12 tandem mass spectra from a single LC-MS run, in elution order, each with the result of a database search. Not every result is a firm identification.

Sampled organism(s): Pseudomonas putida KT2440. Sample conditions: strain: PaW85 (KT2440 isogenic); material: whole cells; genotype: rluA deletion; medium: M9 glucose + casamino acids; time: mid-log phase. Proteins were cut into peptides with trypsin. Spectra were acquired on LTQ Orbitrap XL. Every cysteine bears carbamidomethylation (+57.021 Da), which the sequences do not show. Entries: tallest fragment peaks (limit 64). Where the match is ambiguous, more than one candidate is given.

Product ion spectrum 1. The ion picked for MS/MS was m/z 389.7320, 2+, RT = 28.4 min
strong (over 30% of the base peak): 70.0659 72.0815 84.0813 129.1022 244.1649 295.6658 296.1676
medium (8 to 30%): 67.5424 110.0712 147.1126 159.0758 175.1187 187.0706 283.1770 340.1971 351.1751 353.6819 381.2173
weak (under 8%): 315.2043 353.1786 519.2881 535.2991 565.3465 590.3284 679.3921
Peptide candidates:
1. VNHLAPK (very high, 99%)
Interpreted peaks:
147.1126 y1
244.1649 y2
315.2043 y3
565.3465 y5
283.1770 y5^2
679.3921 y6
340.1971 y6^2
351.1751 b3
535.2991 b5
129.1022 y1-H2O
381.2173 precursor-NH3^2
70.0659 imm P
72.0815 imm V
84.0813 imm K-NH3
110.0712 imm H

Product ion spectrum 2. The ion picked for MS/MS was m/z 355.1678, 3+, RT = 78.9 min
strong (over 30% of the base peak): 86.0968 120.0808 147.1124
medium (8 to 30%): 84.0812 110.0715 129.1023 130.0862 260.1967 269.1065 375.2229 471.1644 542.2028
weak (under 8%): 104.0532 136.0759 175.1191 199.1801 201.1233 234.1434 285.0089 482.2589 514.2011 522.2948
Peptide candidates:
1. MHSDAFDLK (very high, 99%)
Interpreted peaks:
147.1124 y1
260.1967 y2
375.2229 y3
522.2948 y4
269.1065 b2
471.1644 b4
542.2028 b5
129.1023 y1-H2O
130.0862 y1-NH3
84.0812 imm K-NH3
86.0968 imm L/I
104.0532 imm M
110.0715 imm H
120.0808 imm F

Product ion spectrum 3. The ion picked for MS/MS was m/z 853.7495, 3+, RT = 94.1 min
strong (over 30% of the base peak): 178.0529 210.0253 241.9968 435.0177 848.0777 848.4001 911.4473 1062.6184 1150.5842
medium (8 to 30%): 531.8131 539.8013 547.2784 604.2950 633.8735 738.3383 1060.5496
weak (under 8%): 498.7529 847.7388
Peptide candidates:
1. KDEDHLWLISDNPHNKDQQAR (high, 90%)
Interpreted peaks:
498.7529 y8^2
547.2784 y9^2
604.2950 y10^2
911.4473 y15^2
738.3383 b6
1150.5842 b9
847.7388 precursor-H2O^3
848.0777 precursor-NH3^3

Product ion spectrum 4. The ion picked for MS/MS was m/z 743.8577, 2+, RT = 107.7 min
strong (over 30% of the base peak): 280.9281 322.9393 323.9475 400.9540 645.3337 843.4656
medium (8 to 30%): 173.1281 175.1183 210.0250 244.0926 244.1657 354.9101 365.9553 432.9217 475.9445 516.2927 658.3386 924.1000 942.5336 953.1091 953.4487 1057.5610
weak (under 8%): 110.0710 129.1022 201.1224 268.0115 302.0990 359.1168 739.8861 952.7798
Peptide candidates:
1. ADDQDVVVELNNR (very high, 99%)
Interpreted peaks:
175.1183 y1
516.2927 y4
645.3337 y5
843.4656 y7
942.5336 y8
1057.5610 y9
302.0990 b3
359.1168 int(DDQ)

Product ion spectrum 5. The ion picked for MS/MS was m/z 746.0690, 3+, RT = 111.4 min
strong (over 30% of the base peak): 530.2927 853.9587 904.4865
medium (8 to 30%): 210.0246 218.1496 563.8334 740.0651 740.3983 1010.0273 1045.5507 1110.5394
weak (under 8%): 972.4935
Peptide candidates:
1. ETVRPAPTEELRLVDTPNAK (high, 90%)
Interpreted peaks:
218.1496 y2
530.2927 y5
563.8334 y10^2
1110.5394 b10
853.9587 b15^2
904.4865 b16^2
1010.0273 b18^2
1045.5507 b19^2
740.0651 precursor-H2O^3
740.3983 precursor-NH3^3

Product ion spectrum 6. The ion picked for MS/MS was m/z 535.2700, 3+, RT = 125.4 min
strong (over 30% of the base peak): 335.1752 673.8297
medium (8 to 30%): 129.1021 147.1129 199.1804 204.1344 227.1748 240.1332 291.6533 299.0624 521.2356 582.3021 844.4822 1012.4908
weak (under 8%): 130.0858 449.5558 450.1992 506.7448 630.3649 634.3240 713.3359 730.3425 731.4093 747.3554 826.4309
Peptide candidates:
1. GSIPVRNDMLADMGK (very high, 99%)
Interpreted peaks:
147.1129 y1
204.1344 y2
335.1752 y3
450.1992 y4
521.2356 y5
634.3240 y6
673.8297 y12^2
449.5558 y12^3
129.1021 y1-H2O
130.0858 y1-NH3
747.3554 y7-H2O
240.1332 b3-H2O
582.3021 int(PVRND)
713.3359 int(PVRNDM)

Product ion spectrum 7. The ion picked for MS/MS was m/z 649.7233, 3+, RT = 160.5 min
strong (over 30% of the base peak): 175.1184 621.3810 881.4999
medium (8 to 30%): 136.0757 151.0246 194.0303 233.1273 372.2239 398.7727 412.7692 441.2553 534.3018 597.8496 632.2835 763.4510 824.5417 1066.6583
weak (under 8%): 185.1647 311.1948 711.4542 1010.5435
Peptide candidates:
1. RKEILALLEPYPLHVR (high, 90%)
Interpreted peaks:
175.1184 y1
621.3810 y5
311.1948 y5^2
881.4999 y7
441.2553 y7^2
1010.5435 y8
711.4542 b6
824.5417 b7
412.7692 b7^2
1066.6583 b9
136.0757 imm Y

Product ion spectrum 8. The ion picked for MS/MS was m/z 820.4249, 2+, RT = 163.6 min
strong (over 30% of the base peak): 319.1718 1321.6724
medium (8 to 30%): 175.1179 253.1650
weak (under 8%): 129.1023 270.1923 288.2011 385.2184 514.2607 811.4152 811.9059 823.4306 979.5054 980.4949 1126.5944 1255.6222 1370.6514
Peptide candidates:
1. LRDEFGVYLIDSGR (low, 50%)
2. LRDEFGVYIIDSGR (low, 50%)
The sequence fits with Ile and with Leu.
Interpreted peaks, assuming the first:
175.1179 y1
319.1718 y3
823.4306 y7
979.5054 y9
1126.5944 y10
1255.6222 y11
1370.6514 y12
270.1923 b2
385.2184 b3
514.2607 b4
980.4949 b8
1321.6724 b11
253.1650 b2-NH3
811.4152 precursor-H2O^2
811.9059 precursor-NH3^2

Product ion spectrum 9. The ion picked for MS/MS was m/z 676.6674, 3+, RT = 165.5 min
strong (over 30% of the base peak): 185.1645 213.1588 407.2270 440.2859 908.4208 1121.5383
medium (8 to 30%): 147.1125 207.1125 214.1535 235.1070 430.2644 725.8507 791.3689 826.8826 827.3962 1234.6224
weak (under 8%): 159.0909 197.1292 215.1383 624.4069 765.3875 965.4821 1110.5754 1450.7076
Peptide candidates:
1. VLYAMSELGNDWNKPYK (very high, 99%)
Interpreted peaks:
147.1125 y1
407.2270 y3
1121.5383 y9
1234.6224 y10
1450.7076 y12
725.8507 y12^2
791.3689 y13^2
826.8826 y14^2
908.4208 y15^2
213.1588 b2
185.1645 a2
207.1125 int(YA-CO)
235.1070 int(YA)
159.0909 imm W

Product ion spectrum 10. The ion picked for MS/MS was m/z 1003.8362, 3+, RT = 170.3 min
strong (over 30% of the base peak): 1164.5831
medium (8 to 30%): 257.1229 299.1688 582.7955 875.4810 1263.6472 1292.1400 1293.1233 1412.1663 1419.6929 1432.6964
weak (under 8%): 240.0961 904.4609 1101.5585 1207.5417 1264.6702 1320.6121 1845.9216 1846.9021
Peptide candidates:
1. GIQQPVLVMHGDDDQIVPYENSGVLSAK (low, 60%)
Interpreted peaks:
904.4609 y9
1164.5831 y11
582.7955 y11^2
1263.6472 y12
1292.1400 y24^2
299.1688 b3
1845.9216 b17
257.1229 int(QQ)

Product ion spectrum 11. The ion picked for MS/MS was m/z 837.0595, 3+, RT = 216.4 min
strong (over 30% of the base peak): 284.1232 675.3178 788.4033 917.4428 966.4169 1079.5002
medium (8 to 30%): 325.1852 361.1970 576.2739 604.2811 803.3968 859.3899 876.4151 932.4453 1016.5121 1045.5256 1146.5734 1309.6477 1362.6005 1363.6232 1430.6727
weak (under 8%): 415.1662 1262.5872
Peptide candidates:
1. GTTYREEEIPADMVELANEWR (very high, 99%)
Interpreted peaks:
361.1970 y2
604.2811 y4
675.3178 y5
788.4033 y6
917.4428 y7
1016.5121 y8
1262.5872 y10
1430.6727 y12
966.4169 b8
1079.5002 b9
1362.6005 b12
284.1232 int(PAD)
415.1662 int(PADM)

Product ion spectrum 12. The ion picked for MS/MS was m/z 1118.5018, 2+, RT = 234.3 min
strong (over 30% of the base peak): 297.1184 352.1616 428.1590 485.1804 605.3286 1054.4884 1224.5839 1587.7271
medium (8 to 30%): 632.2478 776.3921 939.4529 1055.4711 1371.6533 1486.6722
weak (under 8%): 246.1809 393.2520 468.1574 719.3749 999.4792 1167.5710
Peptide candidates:
1. QANMGFTDFGLDYGNPDFVK (very high, 99%)
Interpreted peaks:
246.1809 y2
393.2520 y3
605.3286 y5
719.3749 y6
776.3921 y7
939.4529 y8
1054.4884 y9
1167.5710 y10
1224.5839 y11
1371.6533 y12
1486.6722 y13
1587.7271 y14
297.1184 b3-NH3
428.1590 b4-NH3
485.1804 b5-NH3
632.2478 b6-NH3